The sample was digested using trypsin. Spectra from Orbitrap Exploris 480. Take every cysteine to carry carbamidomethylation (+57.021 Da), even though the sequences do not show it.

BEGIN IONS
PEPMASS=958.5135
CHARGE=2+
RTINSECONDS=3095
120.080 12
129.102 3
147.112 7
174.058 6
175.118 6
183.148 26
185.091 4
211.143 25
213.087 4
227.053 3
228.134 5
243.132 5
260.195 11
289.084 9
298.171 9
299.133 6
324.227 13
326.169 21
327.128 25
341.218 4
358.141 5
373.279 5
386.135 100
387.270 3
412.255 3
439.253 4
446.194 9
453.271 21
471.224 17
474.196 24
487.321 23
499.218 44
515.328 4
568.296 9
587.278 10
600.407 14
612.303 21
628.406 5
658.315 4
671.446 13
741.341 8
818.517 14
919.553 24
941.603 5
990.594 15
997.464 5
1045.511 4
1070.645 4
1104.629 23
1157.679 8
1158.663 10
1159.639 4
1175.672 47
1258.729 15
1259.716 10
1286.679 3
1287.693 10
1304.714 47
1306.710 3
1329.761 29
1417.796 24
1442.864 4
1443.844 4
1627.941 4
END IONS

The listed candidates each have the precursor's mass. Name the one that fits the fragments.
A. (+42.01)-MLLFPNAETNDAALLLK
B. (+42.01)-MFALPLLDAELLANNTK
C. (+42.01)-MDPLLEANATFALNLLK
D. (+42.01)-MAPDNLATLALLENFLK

C

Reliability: 99%
Ion assignments: imm F 120.080; y1-H2O 129.102; y1 147.112; b1 174.058; int PL-CO 183.148; int DP-CO 185.091; int PL 211.143; int DP 213.087; int LN 228.134; int LE 243.132; y2 260.195; b2 289.084; int PLL 324.227; int DPL 326.169; int LNL 341.218; a3 358.141; y3 373.279; b3 386.135; int ALNL 412.255; int DPLL 439.253; int PLLE 453.271; a4 471.224; y4 487.321; b4 499.218; y5 600.407; b5 612.303; y6 671.446; b6 741.341; y7 818.517; y8 919.553; y9 990.594; b9 997.464; y10 1104.629; y11 1175.672; y12-NH3 1287.693; y12 1304.714; y13 1417.796; y15 1627.941